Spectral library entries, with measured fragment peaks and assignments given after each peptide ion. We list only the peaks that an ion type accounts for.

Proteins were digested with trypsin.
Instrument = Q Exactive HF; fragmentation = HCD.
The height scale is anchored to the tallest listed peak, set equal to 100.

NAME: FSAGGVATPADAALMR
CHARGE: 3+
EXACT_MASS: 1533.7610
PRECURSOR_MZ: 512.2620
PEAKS
* 104.054[6.2] (imm M)
* 112.087[4.5] (imm R-17)
* 120.081[100.0] (imm F)
* 141.103[27.9] (internal PA-28)
* 143.118[4.4] (internal VA-28)
* 159.077[5.9] (internal SA)
* 169.097[20.0] (internal PA)
* 171.112[5.6] (internal VA)
* 173.092[6.8] (internal AT)
* 175.119[30.8] (y1)
* 186.087[6.9] (internal AGG)
* 187.072[7.0] (internal AD)
* 207.113[21.1] (a2)
* 214.119[4.9] (internal GGV)
* 216.097[4.3] (internal SAG)
* 217.097[10.4] (b2-18)
* 235.108[13.1] (b2)
* 258.108[6.4] (internal ADA)
* 273.120[5.4] (internal SAGG)
* 284.124[25.7] (internal PAD)
* 285.155[10.3] (internal AGGV)
* 288.134[8.9] (b3-18)
* 289.133[5.3] (y2-17)
* 306.159[9.9] (y2)
* 355.163[4.4] (internal PADA)
* 419.244[12.0] (y3)
* 420.186[6.0] (b5)
* 422.722[45.2] (y8^2+)
* 490.281[24.8] (y4)
* 501.246[7.2] (b6-18)
* 519.256[12.4] (b6)
* 561.319[38.4] (y5)
* 572.284[4.6] (b7-18)
* 590.291[5.0] (b7)
* 673.328[7.3] (b8-18)
* 676.344[64.5] (y6)
* 747.383[46.4] (y7)
* 844.435[70.1] (y8)
* 998.501[5.2] (y10-18)
Confidence in the match: 99%

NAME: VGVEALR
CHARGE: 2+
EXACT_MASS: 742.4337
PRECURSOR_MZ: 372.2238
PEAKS
* 102.055[2.9] (imm E)
* 129.102[24.5] (a2)
* 157.097[25.7] (b2)
* 157.133[3.2] (internal AL-28)
* 158.092[5.3] (y1-17)
* 173.092[6.3] (internal EA-28)
* 175.119[31.8] (y1)
* 185.128[2.4] (internal AL)
* 201.087[3.1] (internal EA)
* 201.123[6.2] (internal VE-28)
* 211.107[2.7] (internal VE-18)
* 229.118[3.9] (internal VE)
* 256.167[2.4] (b3)
* 271.176[7.4] (y2-17)
* 286.139[4.7] (internal GVE)
* 288.202[4.4] (y2)
* 342.214[3.9] (y3-17)
* 357.176[4.1] (internal GVEA)
* 359.240[24.7] (y3)
* 470.271[6.4] (y4-18)
* 471.260[2.2] (y4-17)
* 488.283[46.1] (y4)
* 587.351[23.0] (y5)
* 626.364[2.5] (y6-18)
* 627.347[2.3] (y6-17)
* 644.373[100.0] (y6)
Confidence in the match: 99%